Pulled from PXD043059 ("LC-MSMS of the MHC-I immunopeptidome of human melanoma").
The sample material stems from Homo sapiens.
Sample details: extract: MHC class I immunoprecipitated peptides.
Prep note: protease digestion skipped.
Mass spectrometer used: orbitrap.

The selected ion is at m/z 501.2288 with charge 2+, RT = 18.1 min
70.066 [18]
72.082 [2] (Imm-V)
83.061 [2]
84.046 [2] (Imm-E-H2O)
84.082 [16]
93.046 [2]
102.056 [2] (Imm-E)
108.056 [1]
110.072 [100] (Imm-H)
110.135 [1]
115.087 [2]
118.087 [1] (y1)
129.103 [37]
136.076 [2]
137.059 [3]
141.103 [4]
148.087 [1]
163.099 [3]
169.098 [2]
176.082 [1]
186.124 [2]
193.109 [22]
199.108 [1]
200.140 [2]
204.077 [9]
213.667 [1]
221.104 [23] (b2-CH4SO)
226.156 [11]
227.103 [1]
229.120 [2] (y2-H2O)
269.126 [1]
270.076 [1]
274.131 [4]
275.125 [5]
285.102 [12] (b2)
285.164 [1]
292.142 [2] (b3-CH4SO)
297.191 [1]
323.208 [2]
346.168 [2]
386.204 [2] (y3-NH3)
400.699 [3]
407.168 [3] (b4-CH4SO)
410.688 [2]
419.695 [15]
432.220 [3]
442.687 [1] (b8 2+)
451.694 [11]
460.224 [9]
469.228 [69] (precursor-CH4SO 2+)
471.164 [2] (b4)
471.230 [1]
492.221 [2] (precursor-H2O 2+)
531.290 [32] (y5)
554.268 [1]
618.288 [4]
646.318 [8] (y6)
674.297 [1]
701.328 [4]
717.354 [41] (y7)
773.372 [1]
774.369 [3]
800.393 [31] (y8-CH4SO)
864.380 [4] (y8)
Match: HM(+15.99)ADGAREV (prob. 0.99)
Modified residues: oxidation on M2 | Molecular formula: C39H64N14O15S | Calculated monoisotopic mass: 1000.4396 Da | Bonds covered: 5 of 8 | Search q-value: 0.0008 | Precursor neutral mass: 1000.443 Da | Order taken from the database: G5-E8